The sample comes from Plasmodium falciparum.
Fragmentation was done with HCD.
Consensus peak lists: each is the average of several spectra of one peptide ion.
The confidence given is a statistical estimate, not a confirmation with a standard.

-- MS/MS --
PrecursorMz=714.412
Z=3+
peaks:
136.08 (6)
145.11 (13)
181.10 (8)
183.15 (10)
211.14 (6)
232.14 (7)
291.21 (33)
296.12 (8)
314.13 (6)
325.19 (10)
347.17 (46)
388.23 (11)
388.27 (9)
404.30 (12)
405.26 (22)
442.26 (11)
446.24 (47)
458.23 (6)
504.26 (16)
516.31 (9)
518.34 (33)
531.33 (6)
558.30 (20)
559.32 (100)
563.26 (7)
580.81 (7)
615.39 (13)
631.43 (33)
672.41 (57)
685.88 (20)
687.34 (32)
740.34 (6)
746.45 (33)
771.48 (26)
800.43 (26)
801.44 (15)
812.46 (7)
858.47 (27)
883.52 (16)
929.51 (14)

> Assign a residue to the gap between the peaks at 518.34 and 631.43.
Measured gap 113.09 versus residue mass 113.08: a match to leucine or isoleucine (L/I).

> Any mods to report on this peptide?
Yes, specifically an iTRAQ 4-plex tag on the N-terminus and an iTRAQ 4-plex tag on K16.

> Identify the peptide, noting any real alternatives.
(itraq4)-SDVIIVPLNYHDILNK(itraq4)
Match probability: 0.99

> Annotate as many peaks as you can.
b4 559.32 | b5 672.41 | b3 446.24 | b2 347.17 | y3 518.34 | y5 746.45 | y4 631.43 | y1 291.21 | b6 771.48 | y2 405.26 | y10(2+) 685.88 | y6 883.52 | tag ion 145.11 | y2-17 388.23 | y6(2+) 442.26 | internal PL-28 183.15 | internal PLN 325.19 | b1 232.14 | y8(2+) 580.81 | immonium Y 136.08 | internal PLNYHD 740.34 | internal PL 211.14 | a4 531.33

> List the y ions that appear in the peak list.
y1, y2, y3, y4, y5, y6, y8 and y10.